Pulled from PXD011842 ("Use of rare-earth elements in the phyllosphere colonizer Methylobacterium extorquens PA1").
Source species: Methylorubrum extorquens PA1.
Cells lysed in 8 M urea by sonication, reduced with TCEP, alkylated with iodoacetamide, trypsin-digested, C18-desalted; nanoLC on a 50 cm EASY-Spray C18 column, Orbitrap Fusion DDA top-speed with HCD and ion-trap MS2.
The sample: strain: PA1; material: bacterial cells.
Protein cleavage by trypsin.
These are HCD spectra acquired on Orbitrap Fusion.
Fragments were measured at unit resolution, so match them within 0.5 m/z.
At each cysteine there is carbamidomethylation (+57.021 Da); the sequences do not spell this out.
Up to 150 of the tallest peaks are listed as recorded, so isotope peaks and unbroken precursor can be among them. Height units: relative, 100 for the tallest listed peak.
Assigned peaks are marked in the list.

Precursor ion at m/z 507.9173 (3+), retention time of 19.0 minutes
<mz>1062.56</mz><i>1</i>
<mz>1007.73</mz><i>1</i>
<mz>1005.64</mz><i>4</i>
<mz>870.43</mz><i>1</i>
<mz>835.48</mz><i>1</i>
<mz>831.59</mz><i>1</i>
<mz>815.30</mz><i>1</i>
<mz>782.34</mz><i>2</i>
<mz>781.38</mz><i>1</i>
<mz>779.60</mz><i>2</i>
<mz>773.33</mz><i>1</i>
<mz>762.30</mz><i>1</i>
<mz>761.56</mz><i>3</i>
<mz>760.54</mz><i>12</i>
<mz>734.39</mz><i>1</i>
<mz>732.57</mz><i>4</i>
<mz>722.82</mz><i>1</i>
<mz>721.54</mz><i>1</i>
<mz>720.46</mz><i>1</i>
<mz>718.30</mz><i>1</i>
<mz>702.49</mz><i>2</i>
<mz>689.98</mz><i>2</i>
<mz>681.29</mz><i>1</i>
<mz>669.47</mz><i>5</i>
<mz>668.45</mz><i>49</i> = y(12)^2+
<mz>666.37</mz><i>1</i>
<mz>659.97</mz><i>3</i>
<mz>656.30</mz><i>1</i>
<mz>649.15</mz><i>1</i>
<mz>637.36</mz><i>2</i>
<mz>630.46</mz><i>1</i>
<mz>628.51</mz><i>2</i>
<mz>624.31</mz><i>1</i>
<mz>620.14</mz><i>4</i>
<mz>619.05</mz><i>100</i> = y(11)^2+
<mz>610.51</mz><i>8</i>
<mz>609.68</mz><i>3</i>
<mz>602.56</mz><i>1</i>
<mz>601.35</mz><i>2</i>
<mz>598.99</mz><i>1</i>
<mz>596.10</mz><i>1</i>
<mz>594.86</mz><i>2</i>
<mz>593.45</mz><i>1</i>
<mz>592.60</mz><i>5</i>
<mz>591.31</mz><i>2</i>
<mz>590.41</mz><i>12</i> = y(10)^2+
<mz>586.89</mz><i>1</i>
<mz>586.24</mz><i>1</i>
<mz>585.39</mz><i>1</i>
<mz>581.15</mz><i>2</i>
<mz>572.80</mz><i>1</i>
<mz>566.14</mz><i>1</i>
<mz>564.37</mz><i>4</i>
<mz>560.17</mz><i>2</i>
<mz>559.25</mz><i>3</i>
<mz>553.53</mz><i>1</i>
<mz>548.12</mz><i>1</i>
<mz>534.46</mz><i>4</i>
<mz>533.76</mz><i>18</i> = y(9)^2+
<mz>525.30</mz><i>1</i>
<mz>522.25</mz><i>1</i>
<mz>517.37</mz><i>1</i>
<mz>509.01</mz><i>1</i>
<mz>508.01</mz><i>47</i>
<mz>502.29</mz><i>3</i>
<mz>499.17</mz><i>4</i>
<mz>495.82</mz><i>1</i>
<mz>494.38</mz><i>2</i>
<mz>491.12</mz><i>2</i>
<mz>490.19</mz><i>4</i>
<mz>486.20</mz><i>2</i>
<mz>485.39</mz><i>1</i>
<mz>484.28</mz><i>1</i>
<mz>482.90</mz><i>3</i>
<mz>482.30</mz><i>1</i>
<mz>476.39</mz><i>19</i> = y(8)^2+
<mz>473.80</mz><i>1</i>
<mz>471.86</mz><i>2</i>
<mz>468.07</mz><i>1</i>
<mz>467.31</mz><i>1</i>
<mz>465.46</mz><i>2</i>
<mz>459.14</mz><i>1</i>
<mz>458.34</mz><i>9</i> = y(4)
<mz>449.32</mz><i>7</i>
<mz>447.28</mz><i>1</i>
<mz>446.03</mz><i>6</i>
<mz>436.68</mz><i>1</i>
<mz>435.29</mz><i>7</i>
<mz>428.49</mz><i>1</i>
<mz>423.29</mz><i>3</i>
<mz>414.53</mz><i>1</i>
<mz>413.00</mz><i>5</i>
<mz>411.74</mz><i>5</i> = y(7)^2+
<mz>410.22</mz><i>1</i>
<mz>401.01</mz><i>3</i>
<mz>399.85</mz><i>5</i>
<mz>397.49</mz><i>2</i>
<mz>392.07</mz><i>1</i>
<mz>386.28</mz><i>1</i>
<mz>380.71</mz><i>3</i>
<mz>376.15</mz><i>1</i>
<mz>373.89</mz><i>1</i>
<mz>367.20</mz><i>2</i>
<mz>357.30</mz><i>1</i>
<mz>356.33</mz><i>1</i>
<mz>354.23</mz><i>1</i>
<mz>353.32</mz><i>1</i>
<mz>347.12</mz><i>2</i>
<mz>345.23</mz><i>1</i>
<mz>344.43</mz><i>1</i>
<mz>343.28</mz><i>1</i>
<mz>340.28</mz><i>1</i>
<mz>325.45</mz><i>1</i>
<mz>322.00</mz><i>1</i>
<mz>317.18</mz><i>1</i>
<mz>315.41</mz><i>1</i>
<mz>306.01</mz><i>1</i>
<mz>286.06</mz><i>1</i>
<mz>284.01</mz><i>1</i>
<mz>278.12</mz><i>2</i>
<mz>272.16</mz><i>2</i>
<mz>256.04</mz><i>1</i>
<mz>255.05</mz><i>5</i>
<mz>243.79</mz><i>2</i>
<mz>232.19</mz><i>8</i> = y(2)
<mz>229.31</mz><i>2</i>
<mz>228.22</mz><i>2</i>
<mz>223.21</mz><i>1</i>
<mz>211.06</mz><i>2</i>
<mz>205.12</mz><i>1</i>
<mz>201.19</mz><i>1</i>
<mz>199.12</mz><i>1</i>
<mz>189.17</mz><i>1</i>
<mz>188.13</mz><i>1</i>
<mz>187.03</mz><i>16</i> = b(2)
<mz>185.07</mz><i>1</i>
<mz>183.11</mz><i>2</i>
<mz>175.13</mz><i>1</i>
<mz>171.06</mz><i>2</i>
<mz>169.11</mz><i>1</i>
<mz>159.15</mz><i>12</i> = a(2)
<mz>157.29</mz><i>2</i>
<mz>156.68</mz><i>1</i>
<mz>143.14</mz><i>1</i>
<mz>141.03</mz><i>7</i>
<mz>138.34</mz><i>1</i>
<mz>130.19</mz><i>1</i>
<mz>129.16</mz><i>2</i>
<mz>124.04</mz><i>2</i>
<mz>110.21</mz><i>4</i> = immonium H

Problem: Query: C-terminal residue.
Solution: Arginine, R.

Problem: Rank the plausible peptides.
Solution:
- GEVGLDEAHRPEGR, probability 0.99

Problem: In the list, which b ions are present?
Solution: b2.

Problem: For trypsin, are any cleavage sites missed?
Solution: No site was missed.